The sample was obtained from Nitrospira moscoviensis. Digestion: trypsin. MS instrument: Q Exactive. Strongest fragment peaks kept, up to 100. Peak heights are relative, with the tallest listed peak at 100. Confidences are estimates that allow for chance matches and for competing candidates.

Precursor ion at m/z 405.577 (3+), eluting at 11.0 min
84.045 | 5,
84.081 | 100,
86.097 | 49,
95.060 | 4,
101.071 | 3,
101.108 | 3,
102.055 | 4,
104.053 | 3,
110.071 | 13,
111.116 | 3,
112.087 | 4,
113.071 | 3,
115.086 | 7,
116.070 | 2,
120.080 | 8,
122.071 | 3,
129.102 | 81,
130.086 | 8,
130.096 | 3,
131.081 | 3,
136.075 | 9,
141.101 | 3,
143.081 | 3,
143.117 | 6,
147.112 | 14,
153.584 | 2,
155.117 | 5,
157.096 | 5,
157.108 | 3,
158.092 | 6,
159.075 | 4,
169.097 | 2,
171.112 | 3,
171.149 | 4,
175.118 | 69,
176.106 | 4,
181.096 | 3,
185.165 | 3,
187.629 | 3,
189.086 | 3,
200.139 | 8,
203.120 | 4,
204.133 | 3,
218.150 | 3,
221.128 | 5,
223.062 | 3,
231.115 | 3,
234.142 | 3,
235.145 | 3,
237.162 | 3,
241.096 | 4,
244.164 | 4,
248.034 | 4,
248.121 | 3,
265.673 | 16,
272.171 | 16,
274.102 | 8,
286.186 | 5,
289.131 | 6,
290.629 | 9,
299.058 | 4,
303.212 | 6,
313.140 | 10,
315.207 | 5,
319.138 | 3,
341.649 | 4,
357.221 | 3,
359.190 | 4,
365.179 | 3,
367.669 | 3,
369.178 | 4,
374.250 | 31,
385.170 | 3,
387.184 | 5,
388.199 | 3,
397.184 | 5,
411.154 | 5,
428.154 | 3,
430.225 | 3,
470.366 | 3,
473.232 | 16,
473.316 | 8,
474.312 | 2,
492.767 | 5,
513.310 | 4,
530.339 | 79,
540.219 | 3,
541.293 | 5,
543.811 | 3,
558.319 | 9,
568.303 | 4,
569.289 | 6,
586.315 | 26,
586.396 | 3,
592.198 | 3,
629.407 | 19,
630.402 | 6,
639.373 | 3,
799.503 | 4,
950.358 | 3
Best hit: KASEGLVGVAKR
Assignment confidence: very high, 99%
Could also be: none
Modified residues: none
Calculated monoisotopic mass: 1213.7143 Da
Bond coverage: 10 of 11
From protein: Putative Ferredoxin-NADP(+) reductase (NITMOv2_2087, A0A0K2GCC5)
Location: 356-367
Species: Nitrospira moscoviensis
Neutral mass: 1213.709 Da
Residues whose order the peaks leave open: S3-E4
Ions assigned:
84.081 → imm. K-NH3
129.102 → VG-CO internal
530.339 → y5
175.118 → y1
86.097 → imm. L/I
374.250 → y3
586.315 → b6
629.407 → y6
265.673 → y5++
473.232 → b5
558.319 → a6
473.316 → y4
274.102 → SEG internal
200.139 → b2
303.212 → y2
143.117 → GL-CO internal
569.289 → b6-NH3
158.092 → y1-NH3
286.186 → y2-NH3
157.096 → VG internal
84.045 → imm. E-H2O
387.184 → SEGL internal
315.207 → y6++
112.087 → imm. R-NH3
513.310 → y5-NH3
799.503 → y8
159.075 → AS internal
568.303 → b6-H2O
102.055 → imm. E
237.162 → y4++
101.108 → a1
357.221 → y3-NH3
187.629 → y3++
543.811 → y11++
131.081 → AS-CO internal
157.108 → y1-H2O
171.112 → GL internal